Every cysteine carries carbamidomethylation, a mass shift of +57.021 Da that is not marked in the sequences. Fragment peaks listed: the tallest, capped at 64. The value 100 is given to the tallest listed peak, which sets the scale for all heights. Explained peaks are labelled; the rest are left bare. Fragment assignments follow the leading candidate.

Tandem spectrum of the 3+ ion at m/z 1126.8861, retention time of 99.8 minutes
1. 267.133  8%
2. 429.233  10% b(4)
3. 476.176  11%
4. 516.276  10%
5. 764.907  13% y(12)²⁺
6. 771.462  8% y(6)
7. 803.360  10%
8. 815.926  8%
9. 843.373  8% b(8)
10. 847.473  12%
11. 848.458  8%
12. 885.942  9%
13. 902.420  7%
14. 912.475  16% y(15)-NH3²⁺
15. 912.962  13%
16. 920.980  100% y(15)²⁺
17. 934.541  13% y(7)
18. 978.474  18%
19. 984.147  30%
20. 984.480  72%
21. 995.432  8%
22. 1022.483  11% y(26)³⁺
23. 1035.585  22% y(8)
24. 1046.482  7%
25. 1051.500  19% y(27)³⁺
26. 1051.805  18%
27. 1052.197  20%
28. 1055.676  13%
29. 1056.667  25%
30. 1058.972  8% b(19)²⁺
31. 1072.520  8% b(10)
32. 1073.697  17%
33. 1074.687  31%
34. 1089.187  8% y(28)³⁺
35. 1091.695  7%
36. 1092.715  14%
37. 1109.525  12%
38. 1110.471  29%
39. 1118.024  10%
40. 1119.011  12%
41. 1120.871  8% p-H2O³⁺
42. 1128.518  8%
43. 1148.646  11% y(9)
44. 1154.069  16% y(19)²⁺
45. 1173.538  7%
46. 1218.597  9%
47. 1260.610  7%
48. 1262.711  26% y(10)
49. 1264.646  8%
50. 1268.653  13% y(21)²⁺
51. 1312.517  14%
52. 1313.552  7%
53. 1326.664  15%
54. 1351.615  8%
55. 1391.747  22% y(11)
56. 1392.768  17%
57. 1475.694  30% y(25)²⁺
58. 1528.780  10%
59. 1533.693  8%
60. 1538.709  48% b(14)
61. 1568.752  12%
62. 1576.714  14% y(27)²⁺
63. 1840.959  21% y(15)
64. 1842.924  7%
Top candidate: ILSDPSDDTKGFFDPNTHENLTYLQLLER
Match confidence: highly likely
Could also be: none found
Formula: C150H228N38O51; Error: -1.5 ppm; Neutral mass: 3377.636 Da

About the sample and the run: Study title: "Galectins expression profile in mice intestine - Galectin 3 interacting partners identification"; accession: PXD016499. The sample was prepared from Mus musculus. Conditions of this sample: strain: C57BL/6; material: jejunum enterocytes. Protein cleavage by trypsin. These are HCD spectra.